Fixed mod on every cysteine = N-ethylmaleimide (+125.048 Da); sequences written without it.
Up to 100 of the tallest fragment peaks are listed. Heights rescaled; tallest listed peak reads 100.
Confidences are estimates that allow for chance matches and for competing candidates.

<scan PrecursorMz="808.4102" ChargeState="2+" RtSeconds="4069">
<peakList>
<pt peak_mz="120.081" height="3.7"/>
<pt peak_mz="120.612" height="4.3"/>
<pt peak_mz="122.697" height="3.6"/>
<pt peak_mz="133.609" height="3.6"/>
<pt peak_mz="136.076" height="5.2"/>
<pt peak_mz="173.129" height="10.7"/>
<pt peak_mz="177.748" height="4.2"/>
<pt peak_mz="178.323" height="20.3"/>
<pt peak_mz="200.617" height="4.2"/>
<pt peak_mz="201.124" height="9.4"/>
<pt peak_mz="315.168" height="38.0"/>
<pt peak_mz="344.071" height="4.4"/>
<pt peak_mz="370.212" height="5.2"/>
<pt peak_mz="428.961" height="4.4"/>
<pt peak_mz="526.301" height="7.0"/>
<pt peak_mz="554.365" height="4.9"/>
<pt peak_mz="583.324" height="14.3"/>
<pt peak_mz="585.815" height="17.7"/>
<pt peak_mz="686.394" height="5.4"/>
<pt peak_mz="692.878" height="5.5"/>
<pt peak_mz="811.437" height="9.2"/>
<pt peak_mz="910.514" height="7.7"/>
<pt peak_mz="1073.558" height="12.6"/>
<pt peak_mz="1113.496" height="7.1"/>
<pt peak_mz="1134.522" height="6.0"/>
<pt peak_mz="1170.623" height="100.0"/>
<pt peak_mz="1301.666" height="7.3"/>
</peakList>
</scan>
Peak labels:
526.301 → y5
583.324 → y6
811.437 → y8
910.514 → y9
1073.558 → y10
1170.623 → y11
585.815 → y11++
1301.666 → y12
201.124 → b2
315.168 → b3
173.129 → a2
136.076 → imm(Y)
Candidate sequences: {"SLNMPYVDIGPGPQK": "99%"}
Molecular formula: C72H114N18O22S; Calculated monoisotopic mass: 1614.8076 Da; Error: -1.1 ppm; Precursor neutral mass: 1614.806 Da; Peptide ends: one end was not made by the enzyme; Stretches of unproven order: S1-L2, D8-I9, P11-K15

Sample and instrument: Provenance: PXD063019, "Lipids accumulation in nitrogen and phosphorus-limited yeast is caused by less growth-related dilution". Species listed for the study: Yarrowia lipolytica and Rhodotorula toruloides. Conditions of this sample: strain: IFO0880; material: cells; method: label-free data-dependent acquisition, Orbitrap Fusion Lumos. Proteins were proteolysed with trypsin. Fragmentation by HCD.